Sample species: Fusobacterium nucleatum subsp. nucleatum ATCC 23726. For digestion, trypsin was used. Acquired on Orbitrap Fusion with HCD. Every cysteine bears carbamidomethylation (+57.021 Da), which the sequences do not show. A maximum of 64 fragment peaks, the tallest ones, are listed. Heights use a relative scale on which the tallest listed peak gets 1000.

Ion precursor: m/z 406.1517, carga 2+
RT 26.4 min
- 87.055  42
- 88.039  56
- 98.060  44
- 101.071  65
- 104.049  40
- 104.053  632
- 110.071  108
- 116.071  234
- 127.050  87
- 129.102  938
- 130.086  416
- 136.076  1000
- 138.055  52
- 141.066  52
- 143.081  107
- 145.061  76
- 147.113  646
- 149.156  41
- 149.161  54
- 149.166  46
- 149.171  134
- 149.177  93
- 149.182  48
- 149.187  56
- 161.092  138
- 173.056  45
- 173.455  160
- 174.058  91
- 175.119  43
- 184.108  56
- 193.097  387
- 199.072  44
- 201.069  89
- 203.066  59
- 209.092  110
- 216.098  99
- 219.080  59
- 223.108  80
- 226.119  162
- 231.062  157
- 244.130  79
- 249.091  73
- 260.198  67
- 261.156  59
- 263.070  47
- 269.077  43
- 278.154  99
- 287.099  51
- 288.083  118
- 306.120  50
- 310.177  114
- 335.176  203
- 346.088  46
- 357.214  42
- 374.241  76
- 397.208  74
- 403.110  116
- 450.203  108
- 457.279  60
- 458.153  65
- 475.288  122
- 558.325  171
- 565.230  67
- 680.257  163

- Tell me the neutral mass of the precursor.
  Multiplying (m/z − 1.00728) by 2 gives a neutral mass of 810.289 Da.

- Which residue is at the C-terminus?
  K (lysine).

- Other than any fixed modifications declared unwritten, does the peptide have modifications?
  Negative.

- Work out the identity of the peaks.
  y1 +K 147.11; y2 +M 278.15; y3 +G 335.18; y4 +D 450.20; y5 +D 565.23; y6 +D 680.26; y1-H2O 129.10; y1-NH3 130.09; a2 219.08; int(DDG) 288.08; int(DDD) 346.09; int(DDDG) 403.11; immonium D 88.04; immonium M 104.05

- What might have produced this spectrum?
  MDDDGMK (99%)

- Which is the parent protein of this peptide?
  Outer membrane protein, OMP85 family (HMPREF0397_1768, D5REY3), residues 687 to 693.